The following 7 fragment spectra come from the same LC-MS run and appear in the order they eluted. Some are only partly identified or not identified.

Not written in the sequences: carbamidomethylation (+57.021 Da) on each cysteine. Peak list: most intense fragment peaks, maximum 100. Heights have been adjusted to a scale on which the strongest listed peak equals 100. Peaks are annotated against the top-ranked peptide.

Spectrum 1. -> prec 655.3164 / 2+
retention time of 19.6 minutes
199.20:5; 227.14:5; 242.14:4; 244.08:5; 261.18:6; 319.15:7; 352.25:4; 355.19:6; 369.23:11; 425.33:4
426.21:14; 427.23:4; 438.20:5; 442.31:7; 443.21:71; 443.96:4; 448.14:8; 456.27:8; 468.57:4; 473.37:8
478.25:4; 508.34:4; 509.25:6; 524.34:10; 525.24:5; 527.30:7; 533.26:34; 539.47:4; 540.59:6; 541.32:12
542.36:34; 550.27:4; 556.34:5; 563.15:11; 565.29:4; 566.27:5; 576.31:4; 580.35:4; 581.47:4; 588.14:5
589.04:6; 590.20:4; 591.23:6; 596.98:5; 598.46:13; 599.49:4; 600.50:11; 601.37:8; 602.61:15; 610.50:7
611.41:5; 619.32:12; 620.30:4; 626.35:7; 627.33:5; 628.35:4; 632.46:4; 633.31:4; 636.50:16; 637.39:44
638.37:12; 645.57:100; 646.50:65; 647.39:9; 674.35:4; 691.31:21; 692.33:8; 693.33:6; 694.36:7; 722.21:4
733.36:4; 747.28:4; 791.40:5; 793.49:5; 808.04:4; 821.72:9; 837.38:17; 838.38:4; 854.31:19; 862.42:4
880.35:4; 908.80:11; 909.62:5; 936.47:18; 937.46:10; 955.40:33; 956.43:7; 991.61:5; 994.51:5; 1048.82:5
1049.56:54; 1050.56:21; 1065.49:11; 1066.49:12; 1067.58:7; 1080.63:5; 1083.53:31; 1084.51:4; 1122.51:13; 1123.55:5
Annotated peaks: 199.20 (a2); 227.14 (b2); 319.15 (y3); 355.19 (b3); 438.20 (b4-H2O); 448.14 (y4); 456.27 (b4); 533.26 (y9-H2O(2+)); 542.36 (y9(2+)); 563.15 (y5); 619.32 (b5); 620.30 (b5 13C); 691.31 (y6); 692.33 (y6 13C); 837.38 (y7-NH3); 838.38 (y7-NH3 13C); 854.31 (y7); 862.42 (b7); 955.40 (y8); 956.43 (y8 13C); 991.61 (b8); 1065.49 (y9-H2O); 1066.49 (y9-NH3); 1067.58 (y9-NH3 13C); 1083.53 (y9); 1084.51 (y9 13C)
Ranking: {"IIQTYQDEN(deam)GK": "very likely"}
Chemical formula: C56H88N14O22
Calculated monoisotopic mass: 1308.6198 Da

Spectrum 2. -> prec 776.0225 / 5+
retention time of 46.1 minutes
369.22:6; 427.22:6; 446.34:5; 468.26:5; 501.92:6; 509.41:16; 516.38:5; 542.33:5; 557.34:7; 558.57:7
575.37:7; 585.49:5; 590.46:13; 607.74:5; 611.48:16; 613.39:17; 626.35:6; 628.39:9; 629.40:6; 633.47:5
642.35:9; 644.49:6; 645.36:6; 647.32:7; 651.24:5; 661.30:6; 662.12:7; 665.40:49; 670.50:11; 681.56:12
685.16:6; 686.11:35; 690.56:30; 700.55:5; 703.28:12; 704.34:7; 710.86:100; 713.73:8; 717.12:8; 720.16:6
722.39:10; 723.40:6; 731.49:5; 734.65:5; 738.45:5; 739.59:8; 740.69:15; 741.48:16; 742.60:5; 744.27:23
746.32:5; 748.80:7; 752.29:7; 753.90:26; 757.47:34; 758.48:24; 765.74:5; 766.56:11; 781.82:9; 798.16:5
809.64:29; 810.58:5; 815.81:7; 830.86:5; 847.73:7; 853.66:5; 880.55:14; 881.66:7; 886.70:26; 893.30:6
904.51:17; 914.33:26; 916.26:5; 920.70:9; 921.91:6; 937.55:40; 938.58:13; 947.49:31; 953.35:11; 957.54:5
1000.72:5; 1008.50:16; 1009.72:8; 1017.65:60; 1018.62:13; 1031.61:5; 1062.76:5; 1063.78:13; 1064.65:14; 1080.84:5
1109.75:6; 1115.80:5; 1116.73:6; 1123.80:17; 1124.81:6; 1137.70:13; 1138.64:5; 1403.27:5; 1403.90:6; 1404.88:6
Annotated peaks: 509.41 (y9(2+)); 590.46 (b11(2+)); 665.40 (a6); 686.11 (y6); 703.28 (b14(2+)); 744.27 (b22(3+)); 757.47 (y7); 766.56 (y14(2+)); 781.82 (b23(3+)); 886.70 (b26(3+)); 920.70 (y8 or b18-H2O(2+)); 953.35 (b28(3+)); 1017.65 (y9); 1018.62 (y9 13C); 1063.78 (b31(3+)); 1116.73 (y10); 1137.70 (y21(2+))
Ranking: {"HGVVHYAVANMPGAVPRTSTIALTNVTVPYALQIANK picked at isotope +2": "likely", "HGVVHYAVANMPGAVPRTSTIALTN(deam)VTVPYALQIANK picked at isotope +1": "long shot"}

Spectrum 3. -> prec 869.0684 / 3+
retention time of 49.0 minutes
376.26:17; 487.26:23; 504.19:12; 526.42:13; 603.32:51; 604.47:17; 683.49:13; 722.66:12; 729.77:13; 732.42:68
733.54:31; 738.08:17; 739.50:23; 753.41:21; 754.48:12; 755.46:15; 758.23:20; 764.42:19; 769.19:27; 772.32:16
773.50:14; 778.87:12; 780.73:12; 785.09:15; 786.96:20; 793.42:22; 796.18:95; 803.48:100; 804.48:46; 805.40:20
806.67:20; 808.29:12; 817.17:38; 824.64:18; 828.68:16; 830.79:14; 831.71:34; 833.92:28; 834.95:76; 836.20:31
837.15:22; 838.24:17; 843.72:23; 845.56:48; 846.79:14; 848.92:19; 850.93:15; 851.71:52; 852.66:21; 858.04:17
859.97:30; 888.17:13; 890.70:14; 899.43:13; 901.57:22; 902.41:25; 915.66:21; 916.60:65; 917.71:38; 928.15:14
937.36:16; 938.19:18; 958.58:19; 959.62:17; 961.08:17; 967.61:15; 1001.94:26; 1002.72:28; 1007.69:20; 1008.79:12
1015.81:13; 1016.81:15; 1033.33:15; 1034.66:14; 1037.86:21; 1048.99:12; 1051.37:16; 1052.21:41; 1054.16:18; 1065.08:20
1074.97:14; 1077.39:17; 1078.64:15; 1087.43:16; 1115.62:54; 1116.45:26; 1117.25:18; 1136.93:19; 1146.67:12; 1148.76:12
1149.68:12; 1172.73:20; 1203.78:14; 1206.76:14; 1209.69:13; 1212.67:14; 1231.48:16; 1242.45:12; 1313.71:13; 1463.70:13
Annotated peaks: 376.26 (y3); 487.26 (y4-NH3); 504.19 (y4); 603.32 (y5); 604.47 (y5 13C); 732.42 (y6); 733.54 (y6 13C); 755.46 (b6-H2O); 796.18 (b13(2+)); 803.48 (y7); 804.48 (y7 13C); 845.56 (b14(2+)); 916.60 (y8); 917.71 (y8 13C); 1001.94 (b17(2+)); 1115.62 (b19(2+)); 1172.73 (b20(2+))
Ranking: {"WFVKPN(deam)DEVDEDDVLAEVQNDK": "likely"}

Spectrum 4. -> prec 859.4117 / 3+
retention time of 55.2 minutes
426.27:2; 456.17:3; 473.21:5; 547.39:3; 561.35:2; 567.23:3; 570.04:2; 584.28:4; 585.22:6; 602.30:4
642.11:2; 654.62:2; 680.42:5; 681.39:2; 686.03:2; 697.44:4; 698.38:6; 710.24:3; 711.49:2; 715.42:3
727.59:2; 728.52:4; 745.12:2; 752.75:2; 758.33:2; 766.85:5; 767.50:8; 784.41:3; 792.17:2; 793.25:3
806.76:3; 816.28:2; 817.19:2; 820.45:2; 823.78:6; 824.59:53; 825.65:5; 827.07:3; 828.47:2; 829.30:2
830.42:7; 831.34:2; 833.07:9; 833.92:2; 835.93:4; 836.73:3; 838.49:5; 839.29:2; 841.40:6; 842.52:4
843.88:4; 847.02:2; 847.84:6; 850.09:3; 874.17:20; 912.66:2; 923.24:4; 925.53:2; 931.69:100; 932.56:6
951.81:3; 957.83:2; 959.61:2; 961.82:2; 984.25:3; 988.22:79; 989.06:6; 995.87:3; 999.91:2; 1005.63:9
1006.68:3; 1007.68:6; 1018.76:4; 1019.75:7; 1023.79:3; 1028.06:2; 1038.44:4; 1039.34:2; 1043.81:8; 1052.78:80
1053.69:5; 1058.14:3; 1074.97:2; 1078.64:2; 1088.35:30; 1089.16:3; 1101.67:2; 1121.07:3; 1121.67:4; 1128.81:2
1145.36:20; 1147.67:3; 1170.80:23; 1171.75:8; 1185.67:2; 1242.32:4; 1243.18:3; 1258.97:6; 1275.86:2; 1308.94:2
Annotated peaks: 473.21 (b5); 547.39 (y4); 602.30 (b6); 715.42 (b7); 824.59 (y14(2+)); 830.42 (b8); 831.34 (b8 13C); 874.17 (y15(2+)); 931.69 (y16(2+)); 988.22 (y17(2+)); 1005.63 (y8); 1006.68 (y8 13C); 1052.78 (y18(2+)); 1088.35 (y19(2+)); 1145.36 (y20(2+))
Ranking: {"ASENAEIDVPQ(deam)AMVDTELDRMLK": "likely"}

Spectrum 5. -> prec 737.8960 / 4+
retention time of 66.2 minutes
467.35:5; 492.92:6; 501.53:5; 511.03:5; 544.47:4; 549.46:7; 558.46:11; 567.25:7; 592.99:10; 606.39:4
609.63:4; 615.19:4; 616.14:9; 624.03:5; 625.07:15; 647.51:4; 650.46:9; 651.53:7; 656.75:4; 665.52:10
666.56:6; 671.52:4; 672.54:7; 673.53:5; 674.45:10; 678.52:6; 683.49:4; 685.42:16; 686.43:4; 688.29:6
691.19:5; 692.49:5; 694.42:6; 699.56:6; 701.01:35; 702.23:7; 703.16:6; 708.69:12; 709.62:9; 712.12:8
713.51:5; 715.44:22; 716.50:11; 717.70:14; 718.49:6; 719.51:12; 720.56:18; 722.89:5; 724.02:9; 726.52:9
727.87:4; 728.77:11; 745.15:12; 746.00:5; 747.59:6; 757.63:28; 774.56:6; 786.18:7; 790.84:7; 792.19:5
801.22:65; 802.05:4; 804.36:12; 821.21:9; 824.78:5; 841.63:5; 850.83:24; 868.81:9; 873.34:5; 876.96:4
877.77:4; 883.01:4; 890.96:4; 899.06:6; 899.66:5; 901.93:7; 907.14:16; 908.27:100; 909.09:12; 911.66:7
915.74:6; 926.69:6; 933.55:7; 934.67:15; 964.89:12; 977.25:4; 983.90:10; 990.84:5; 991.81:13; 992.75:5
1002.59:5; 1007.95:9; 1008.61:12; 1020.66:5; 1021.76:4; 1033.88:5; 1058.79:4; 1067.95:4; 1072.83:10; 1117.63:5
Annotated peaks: 592.99 (y10(2+)); 625.07 (b12(2+)); 650.46 (y11(2+)); 665.52 (b13-H2O(2+)); 674.45 (b13(2+)); 701.01 (y12(2+)); 715.44 (y6); 716.50 (y6 13C); 717.70 (b14(2+)); 757.63 (y13(2+)); 801.22 (y14(2+) or y22(3+)); 804.36 (b8); 850.83 (y15(2+)); 908.27 (y16(2+)); 933.55 (b9); 934.67 (b26(3+)); 964.89 (y17(2+)); 1007.95 (y18(2+) or b19-H2O(2+)); 1072.83 (y19(2+))
Ranking: {"DTSRSGSIESIDVSLTDLRTVIQEVVK picked at isotope +1": "near certain"}
Chemical formula: C124H215N35O47
Calculated monoisotopic mass: 2946.5510 Da

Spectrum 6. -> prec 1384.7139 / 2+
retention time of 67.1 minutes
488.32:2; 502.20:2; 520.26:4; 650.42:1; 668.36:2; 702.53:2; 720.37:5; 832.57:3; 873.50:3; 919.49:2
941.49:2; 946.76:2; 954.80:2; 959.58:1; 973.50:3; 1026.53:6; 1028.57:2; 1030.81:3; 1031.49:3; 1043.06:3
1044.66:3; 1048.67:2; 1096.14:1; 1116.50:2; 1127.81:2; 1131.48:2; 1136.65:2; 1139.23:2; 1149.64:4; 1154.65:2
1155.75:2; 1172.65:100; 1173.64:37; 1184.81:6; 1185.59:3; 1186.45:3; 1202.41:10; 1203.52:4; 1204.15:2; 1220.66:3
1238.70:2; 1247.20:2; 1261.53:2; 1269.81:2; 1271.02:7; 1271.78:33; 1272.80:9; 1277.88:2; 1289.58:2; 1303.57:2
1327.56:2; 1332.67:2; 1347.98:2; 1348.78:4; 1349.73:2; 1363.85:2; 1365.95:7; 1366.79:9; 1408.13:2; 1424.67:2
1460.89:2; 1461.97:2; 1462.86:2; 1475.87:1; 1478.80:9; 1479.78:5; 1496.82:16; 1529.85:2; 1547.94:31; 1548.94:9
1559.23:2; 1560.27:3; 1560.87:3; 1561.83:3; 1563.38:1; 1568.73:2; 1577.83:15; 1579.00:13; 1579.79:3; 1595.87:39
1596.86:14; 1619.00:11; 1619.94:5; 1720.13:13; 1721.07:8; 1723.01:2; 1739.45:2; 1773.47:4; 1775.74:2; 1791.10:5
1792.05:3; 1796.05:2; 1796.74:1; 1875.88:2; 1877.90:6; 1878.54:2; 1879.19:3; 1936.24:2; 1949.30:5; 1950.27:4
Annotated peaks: 520.26 (y4); 873.50 (b9-NH3); 1031.49 (b11-NH3); 1131.48 (b12-H2O); 1149.64 (b12); 1154.65 (y10-H2O); 1172.65 (y10); 1173.64 (y10 13C); 1220.66 (b13); 1271.78 (y11); 1272.80 (y11 13C); 1348.78 (y25(2+)); 1366.79 (y12-H2O or b14-NH3); 1478.80 (b15-H2O); 1496.82 (b15); 1547.94 (y13); 1548.94 (y13 13C); 1577.83 (b16-H2O); 1579.00 (b16-H2O 13C); 1595.87 (b16); 1596.86 (b16 13C); 1619.00 (y14); 1619.94 (y14 13C); 1720.13 (y15); 1721.07 (y15 13C); 1791.10 (y16); 1792.05 (y16 13C)
Ranking: {"AGNLYTQAASATAYLVPEILSIEEDK picked at isotope +1": "very likely"}
Chemical formula: C123H195N29O43
Calculated monoisotopic mass: 2766.3964 Da

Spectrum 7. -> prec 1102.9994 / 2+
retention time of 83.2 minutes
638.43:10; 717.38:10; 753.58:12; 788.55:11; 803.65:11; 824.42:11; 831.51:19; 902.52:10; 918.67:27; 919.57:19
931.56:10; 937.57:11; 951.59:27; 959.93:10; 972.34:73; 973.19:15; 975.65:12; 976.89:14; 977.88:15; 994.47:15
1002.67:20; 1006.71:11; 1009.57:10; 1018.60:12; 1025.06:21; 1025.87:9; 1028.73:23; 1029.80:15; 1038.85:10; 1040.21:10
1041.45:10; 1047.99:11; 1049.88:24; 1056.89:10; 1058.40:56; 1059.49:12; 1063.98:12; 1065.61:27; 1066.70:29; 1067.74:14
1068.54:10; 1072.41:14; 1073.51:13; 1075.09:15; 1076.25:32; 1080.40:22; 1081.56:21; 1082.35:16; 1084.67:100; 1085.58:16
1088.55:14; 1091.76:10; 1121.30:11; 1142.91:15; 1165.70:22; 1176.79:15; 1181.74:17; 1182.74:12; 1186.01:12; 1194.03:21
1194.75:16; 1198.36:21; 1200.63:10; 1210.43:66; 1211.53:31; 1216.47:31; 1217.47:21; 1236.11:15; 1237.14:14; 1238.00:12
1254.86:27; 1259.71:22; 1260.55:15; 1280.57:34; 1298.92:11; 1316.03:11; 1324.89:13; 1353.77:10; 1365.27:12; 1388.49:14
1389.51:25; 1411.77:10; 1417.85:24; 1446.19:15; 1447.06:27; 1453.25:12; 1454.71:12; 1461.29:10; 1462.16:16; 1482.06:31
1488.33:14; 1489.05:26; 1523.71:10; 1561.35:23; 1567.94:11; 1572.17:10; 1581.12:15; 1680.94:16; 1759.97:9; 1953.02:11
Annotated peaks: 638.43 (y6); 717.38 (b7); 788.55 (b8); 951.59 (b9); 1254.86 (y11); 1417.85 (y12); 1454.71 (b13); 1489.05 (y13); 1567.94 (b14); 1680.94 (b15); 1759.97 (y16); 1953.02 (b18)
Ranking: {"SNDEN(deam)GVAYFIDQLLSGQYA": "likely", "SN(deam)DENGVAYFIDQLLSGQYA": "long shot"}

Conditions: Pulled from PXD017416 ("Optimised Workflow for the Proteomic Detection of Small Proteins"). Species: Bacillus subtilis subsp. subtilis str. 168. Experimental condition: strain: 168 trp+; material: cells (intracellular proteins); extract: Lys-C digest; method: LTQ Orbitrap Elite, CID. The experiment used CID for fragmentation. Low-resolution MS/MS; allow 0.5 m/z on fragment masses.